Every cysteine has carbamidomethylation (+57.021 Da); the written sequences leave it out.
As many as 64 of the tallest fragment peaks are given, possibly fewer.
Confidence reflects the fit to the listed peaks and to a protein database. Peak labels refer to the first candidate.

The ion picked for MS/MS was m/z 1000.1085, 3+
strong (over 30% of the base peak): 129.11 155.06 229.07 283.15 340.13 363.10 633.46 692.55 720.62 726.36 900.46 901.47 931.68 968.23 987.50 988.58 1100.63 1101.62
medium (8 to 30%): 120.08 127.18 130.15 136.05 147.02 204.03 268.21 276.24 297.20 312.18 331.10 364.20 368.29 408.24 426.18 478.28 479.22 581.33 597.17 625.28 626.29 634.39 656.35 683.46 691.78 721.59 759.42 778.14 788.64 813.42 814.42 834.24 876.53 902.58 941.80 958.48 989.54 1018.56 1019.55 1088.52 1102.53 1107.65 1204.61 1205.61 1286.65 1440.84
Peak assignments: 987.50 -> y9, 1100.63 -> y10, 900.46 -> y8, 720.62 -> y14++, 1101.62 -> y10 M+1, 363.10 -> y3, 901.47 -> y8 M+1, 129.11 -> y1-H2O, 726.36 -> y6, 691.78 -> y13++, 147.02 -> y1, 120.08 -> immonium F, 625.28 -> y5, 813.42 -> y7, 478.28 -> y4, 1204.61 -> b10, 276.24 -> y2, 426.18 -> b4-H3PO4, 136.05 -> immonium Y, 312.18 -> b3-H3PO4
Proposed sequence: IS(+79.97)ENSYSLDDLEIGPGQLSSSTFDSEK
Est. probability: 45%
Other possibilities: ISENSYS(+79.97)LDDLEIGPGQLSSSTFDSEK (prob. 35%); ISENS(+79.97)YSLDDLEIGPGQLSSSTFDSEK (prob. 20%)
The peaks do not settle the modification site.
Protein's organism: Homo sapiens

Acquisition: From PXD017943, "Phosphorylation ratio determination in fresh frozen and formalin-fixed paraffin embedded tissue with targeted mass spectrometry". Sample: Homo sapiens. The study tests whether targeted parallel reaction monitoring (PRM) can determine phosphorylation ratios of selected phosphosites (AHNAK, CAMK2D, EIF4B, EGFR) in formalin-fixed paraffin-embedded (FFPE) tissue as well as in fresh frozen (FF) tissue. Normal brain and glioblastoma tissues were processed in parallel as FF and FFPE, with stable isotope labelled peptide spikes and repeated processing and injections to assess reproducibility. Recorded for this sample: material: fresh frozen brain tissue; clinical group: glioblastoma multiforme. Instrument for these spectra: Orbitrap Fusion Lumos. Fragment tolerance: 0.5 m/z.